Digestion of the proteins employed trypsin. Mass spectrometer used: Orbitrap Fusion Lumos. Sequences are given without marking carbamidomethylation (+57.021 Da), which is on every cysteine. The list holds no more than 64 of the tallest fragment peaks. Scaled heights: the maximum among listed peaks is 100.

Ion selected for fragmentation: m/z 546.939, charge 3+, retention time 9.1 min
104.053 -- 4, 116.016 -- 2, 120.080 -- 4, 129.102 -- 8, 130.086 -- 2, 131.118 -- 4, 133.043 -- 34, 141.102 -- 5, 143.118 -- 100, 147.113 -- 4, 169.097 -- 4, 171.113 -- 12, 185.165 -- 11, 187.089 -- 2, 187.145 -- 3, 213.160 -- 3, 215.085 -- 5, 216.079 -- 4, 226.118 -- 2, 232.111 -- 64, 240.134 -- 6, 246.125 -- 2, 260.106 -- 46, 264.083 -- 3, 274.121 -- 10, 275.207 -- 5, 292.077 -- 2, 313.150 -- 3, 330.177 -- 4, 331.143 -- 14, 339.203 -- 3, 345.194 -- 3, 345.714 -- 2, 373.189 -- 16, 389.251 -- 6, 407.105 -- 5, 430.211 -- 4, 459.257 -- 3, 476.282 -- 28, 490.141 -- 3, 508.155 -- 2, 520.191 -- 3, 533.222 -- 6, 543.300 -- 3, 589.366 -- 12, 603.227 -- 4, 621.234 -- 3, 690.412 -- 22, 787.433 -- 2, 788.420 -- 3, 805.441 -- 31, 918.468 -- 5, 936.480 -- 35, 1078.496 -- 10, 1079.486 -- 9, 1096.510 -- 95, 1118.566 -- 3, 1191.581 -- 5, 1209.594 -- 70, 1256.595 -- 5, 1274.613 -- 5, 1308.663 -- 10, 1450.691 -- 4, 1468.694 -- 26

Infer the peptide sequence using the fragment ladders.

The neutral mass calculated from the precursor m/z 546.939 and charge 3+ is 1637.795 Da.

Take water plus a proton (19.018) as the start and read the y series from the C-terminus:
y1 147.113: +128.095 = K
y2 275.207: +128.094 = K
y3 389.251: +114.044 = N
y4 476.282: +87.031 = S
y5 589.366: +113.084 = L/I
y6 690.412: +101.046 = T
y7 805.441: +115.029 = D
y8 936.480: +131.039 = M
y9 1096.510: +160.030 = C(+57.02)
y10 1209.594: +113.084 = L/I
y11 1308.663: +99.069 = V
y12 1468.694: +160.031 = C(+57.02)
Step from the last y ion to MH+: 170.11 = maybe A + V, or G + L/I; order not shown

Series: b; read from: N-terminus; start: a proton (1.007):
b2 171.113: +170.106 = maybe A + V, or G + L/I; order not shown
b3 331.143: +160.030 = C(+57.02)
b4 430.211: +99.068 = V
b5 543.300: +113.089 = L/I

The steps fix <170.106>CVLCMDTLSNKK, where a mass stands for residues that they leave open. Leu and Ile weigh the same, so both are written L.

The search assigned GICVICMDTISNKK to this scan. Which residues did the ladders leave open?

170.106 = GI (calculated 170.106)
Peptide mass: 1637.794 Da (calculated).

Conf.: 0.99
Explained peaks: a2 143.118, y9 1096.510, y10 1209.594, internal CV-CO 232.111, internal CV 260.106, y8 936.480, imm C(cam) 133.043, y7 805.441, y4 476.282, y12 1468.694, y6 690.412, internal ICV 373.189, b3 331.143, y5 589.366, b2 171.113, internal VI-CO 185.165, y9-H2O 1078.496, y11 1308.663, internal IC 274.121, y9-NH3 1079.486, y1-H2O 129.102, internal CVIC 533.222, y3 389.251, internal CMD 407.105, y10-H2O 1191.581, y8-H2O 918.468, y2 275.207, b4 430.211, internal SNK 330.177, imm M 104.053, y12-H2O 1450.691, y1 147.113, internal ICMD 520.191, internal CM-CO 264.083, internal VI 213.160, y4-NH3 459.257, y7-NH3 788.420, b5 543.300, internal CMDT 508.155, internal IC-CO 246.125, y7-H2O 787.433, y6^2 345.714, internal CM 292.077, y1-NH3 130.086